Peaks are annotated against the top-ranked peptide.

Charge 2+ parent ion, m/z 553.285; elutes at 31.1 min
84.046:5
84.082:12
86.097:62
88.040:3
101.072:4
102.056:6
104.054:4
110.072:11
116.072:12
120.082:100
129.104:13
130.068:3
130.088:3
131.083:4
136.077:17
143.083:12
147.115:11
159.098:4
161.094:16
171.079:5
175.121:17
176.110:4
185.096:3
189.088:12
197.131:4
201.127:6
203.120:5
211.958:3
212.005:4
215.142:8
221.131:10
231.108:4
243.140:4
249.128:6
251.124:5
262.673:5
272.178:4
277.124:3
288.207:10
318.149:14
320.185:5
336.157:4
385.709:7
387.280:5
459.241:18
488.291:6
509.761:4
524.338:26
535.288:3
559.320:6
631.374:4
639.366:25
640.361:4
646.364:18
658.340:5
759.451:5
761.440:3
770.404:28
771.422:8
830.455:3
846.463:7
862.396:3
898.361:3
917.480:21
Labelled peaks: 175.121 is y1 +R, 288.207 is y2 +L, 387.280 is y3 +V, 524.338 is y4 +H, 262.673 is y4^2+, 639.366 is y5 +D, 320.185 is y5^2+, 770.404 is y6 +M, 385.709 is y6^2+, 917.480 is y7 +F, 459.241 is y7^2+, 509.761 is y8^2+ +T, 189.088 is b2 +ST, 336.157 is b3 +F, 171.079 is b2-H2O, 318.149 is b3-H2O, 161.094 is a2, 221.131 is TF-CO internal, 249.128 is TF internal, 86.097 is imm. L/I, 88.040 is imm. D, 104.054 is imm. M, 110.072 is imm. H, 120.082 is imm. F
Likeliest peptide: STFMDHVLR
Probability correct: 99%
Modified residues: none
Formula: C48H76N14O14S
Theoretical neutral mass: 1104.5386 Da
Bond coverage: 8 of 8
Protein match: ATP-citrate synthase (ACLY, P53396)
Position in protein: 695-703
Protein's organism: Homo sapiens
Peptide ends: one end was not made by the enzyme

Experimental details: The sample was sourced from Homo sapiens. Sample details: strain: HK-2; material: cells; treatment: sodium oxalate. Proteins were subjected to digestion with trypsin. Acquisition: HCD on Q Exactive.